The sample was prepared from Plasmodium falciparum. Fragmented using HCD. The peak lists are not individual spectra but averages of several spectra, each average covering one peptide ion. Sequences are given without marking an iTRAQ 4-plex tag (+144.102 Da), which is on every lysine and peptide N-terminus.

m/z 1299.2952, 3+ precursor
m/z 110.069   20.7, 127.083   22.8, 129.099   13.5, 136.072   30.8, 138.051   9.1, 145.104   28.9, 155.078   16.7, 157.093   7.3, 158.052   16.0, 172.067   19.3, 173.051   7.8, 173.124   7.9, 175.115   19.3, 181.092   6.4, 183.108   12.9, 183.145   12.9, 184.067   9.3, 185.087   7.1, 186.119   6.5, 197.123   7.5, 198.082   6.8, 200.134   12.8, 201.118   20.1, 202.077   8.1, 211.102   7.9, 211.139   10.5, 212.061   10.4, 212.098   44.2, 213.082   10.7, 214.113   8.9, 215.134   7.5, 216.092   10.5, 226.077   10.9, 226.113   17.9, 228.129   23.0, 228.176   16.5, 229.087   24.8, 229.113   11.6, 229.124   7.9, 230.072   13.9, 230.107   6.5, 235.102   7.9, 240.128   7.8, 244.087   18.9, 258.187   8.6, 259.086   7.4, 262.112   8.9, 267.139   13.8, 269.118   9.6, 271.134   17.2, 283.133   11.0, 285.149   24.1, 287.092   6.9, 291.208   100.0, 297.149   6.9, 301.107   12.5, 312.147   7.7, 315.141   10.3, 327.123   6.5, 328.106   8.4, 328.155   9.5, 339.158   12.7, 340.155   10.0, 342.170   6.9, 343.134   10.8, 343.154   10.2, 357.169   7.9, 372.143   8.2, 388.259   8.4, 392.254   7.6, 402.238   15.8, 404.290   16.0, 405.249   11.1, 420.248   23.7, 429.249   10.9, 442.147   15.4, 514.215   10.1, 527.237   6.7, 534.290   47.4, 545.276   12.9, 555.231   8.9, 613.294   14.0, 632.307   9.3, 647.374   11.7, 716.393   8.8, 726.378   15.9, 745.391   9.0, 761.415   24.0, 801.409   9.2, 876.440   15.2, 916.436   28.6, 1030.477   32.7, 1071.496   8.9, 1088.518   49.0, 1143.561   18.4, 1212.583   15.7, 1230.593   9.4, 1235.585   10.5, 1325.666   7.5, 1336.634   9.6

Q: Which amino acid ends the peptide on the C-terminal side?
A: Lysine, written K.

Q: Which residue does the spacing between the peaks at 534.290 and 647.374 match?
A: The distance between the peaks is 113.084, which fits the residue mass of leucine or isoleucine (L/I), 113.084.

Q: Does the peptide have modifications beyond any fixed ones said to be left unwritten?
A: No, none to report.

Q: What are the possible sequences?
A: LGNDSIGDNISIVDFNGENNVEVTFPDDNINEK
Reliability: high, 99%

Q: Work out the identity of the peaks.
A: intact tag 145.104; b1 258.187; internal GND 287.092; y1 291.208; internal NGE 301.107; internal PDD 328.106; internal NNV 328.155; internal INE-H2O 339.158; internal NIN 342.170; internal DNI 343.154; internal INE 357.169; y2-H2O 402.238; y2 420.248; b3 429.249; internal PDDN 442.147; y3 534.290; internal PDDNI 555.231; b5-H2O 613.294; y4 647.374; b6-H2O 726.378; y5 761.415; b7 801.409; y6 876.440; b8 916.436; b9 1030.477; y8-NH3 1071.496; y8 1088.518; b10 1143.561; b11-H2O 1212.583; b11 1230.593; y9 1235.585; b12-H2O 1325.666; y10 1336.634